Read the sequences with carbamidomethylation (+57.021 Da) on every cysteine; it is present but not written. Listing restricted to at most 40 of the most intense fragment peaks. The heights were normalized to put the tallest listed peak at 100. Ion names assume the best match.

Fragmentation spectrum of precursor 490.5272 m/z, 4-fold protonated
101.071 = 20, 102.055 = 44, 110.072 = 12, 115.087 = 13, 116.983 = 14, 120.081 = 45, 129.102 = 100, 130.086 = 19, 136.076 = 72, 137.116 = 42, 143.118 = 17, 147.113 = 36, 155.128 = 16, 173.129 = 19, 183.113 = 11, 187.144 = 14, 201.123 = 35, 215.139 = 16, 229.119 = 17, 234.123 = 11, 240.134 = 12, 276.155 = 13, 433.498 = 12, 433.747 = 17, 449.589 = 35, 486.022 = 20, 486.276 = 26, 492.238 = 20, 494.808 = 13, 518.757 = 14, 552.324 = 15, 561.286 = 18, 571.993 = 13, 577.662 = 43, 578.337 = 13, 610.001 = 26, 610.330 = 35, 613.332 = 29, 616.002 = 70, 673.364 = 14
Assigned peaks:
y1 +K: 147.113
y2 +E: 276.155
y8 2+: 494.808
y9 2+ +D: 552.324
y11 3+ +DK: 449.589
y14 3+ +LRD: 577.662
y14 4+: 433.498
y15 3+ +D: 616.002
b2 +LD: 229.119
b5 +LRD: 613.332
y1-H2O: 129.102
y1-NH3: 130.086
a2: 201.123
precursor-H2O 4+: 486.022
imm. E: 102.055
y14 4+ iso1: 433.747
precursor-H2O 4+ iso1: 486.276
Candidates, best first:
1. LDLRDDKDTIEKLKEK (probable)
Mods: none | Molecular formula: C84H147N23O30 | Calculated monoisotopic mass: 1958.0684 Da | Cleavages seen: 7 of 15 | Observed mass: 1958.080 Da

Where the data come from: Sample organism: Homo sapiens. Recorded for this sample: material: breast tumour tissue (FFPE) spiked with super-SILAC mix. The proteins were cleaved with trypsin. Fragment ions were generated by HCD.